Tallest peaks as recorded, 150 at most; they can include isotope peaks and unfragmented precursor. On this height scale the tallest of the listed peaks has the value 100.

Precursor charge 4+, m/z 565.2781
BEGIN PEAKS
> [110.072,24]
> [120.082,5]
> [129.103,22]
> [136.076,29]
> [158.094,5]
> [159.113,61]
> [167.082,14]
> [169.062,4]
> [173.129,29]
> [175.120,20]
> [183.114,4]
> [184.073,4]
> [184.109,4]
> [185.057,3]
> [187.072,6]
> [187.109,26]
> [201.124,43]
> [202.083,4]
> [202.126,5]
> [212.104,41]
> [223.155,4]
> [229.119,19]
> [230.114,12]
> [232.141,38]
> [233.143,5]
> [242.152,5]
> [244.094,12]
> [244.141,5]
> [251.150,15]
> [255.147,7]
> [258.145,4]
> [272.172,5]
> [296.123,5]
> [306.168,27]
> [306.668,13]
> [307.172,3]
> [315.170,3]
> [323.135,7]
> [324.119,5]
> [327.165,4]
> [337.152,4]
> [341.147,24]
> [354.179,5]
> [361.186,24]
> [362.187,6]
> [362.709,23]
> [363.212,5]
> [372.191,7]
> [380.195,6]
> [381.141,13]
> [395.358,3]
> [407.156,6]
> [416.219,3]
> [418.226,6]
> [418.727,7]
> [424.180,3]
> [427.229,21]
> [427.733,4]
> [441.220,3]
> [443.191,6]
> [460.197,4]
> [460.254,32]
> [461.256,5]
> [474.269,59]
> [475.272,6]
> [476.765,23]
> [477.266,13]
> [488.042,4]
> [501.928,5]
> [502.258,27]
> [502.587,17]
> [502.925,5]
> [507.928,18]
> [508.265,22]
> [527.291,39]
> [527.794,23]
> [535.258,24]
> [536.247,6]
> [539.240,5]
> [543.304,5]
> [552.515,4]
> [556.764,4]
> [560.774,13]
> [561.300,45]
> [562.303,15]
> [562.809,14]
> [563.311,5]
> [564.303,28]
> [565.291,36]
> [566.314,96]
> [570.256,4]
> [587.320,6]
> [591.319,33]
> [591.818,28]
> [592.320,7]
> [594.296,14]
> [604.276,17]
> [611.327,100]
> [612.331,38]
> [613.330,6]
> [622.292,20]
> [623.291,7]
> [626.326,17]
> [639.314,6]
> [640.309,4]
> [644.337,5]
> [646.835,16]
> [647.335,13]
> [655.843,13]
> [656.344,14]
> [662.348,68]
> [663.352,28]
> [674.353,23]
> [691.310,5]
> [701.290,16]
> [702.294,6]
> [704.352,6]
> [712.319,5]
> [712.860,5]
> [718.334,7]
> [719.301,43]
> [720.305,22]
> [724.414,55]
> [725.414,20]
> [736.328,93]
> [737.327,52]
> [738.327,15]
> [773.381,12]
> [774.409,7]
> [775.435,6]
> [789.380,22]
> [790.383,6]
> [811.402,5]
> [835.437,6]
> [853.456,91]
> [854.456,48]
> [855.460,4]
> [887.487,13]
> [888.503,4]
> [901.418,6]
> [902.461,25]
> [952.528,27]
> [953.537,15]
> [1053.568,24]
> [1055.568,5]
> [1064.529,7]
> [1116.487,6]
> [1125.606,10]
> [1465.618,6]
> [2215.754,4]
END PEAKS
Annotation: y1 at 175.120; y2 at 232.141; y3 at 361.186; y4 at 474.269; y5 at 611.327; y5(2+) at 306.168; y6 at 724.414; y6(2+) at 362.709; y7 at 853.456; y7(2+) at 427.229; y8 at 952.528; y8(2+) at 476.765; y9 at 1053.568; y9(2+) at 527.291; y11(2+) at 591.319; y12(2+) at 655.843; y13(2+) at 712.860; y14(3+) at 507.928; b3 at 315.170; b4 at 372.191; b5 at 535.258; b6 at 622.292; b7 at 736.328; y1-NH3 at 158.094; y5-NH3 at 594.296; y7-H2O at 835.437; y7-H2O(2+) at 418.226; y12-H2O(2+) at 646.835; y13-NH3(2+) at 704.352; b4-H2O at 354.179; b6-H2O at 604.276; b7-NH3 at 719.301; precursor-NH3(4+) at 560.774; internal-GE-H2O at 169.062; internal-TV-CO at 173.129; internal-TV-H2O at 183.114; internal-SN-H2O at 184.073; internal-NP-CO at 184.109; internal-GE at 187.072; internal-TV at 201.124; internal-SN at 202.083; internal-NP at 212.104; internal-IH-CO at 223.155; internal-VE at 229.119; internal-GAT at 230.114; internal-NE at 244.094; internal-IH at 251.150; internal-PNE-H2O at 323.135; internal-PNE at 341.147; internal-EIH at 380.195; internal-GEGY at 407.156; internal-PNEGAT at 570.256; H immonium at 110.072; Y immonium at 136.076; internal-TV iso1 at 202.126; y2 iso1 at 233.143; y5(2+) iso1 at 306.668; y5(2+) iso2 at 307.172; y3 iso1 at 362.187; y6(2+) iso1 at 363.212; y7-H2O(2+) iso1 at 418.727; y7(2+) iso1 at 427.733; y4 iso1 at 475.272; y8(2+) iso1 at 477.266; y14(3+) iso1 at 508.265; y9(2+) iso1 at 527.794; y11(2+) iso1 at 591.818; y11(2+) iso2 at 592.320; y5 iso1 at 612.331; y5 iso2 at 613.330; b6 iso1 at 623.291; y12-H2O(2+) iso1 at 647.335; y12(2+) iso1 at 656.344; b7-NH3 iso1 at 720.305; y6 iso1 at 725.414; b7 iso1 at 737.327; b7 iso2 at 738.327; y7 iso1 at 854.456; y7 iso2 at 855.460; y8 iso1 at 953.537
Possible peptides:
1. KGEGYSNPNEGATVEIHLEGR via the M+1 peak - 90%
Modified residues: none | Calculated monoisotopic mass: 2256.0771 Da | Share of listed intensity explained: 64% | From protein: Peptidyl-prolyl cis-trans isomerase FKBP5 (FKBP5, Q13451) | Species: Homo sapiens | Stretches of unproven order: K1-E3, G11-A12
Looks chimeric with: SVANSGLSDSLTTSTPR (3+), giving b2 at 187.109; b3 at 258.145; y2 at 272.172; y4 at 460.254; y5 at 561.300; y6 at 662.348; y7 at 775.435; y10 at 1064.529

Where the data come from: The sample was taken from Homo sapiens. Digestion enzyme: trypsin. Ions fragmented via HCD.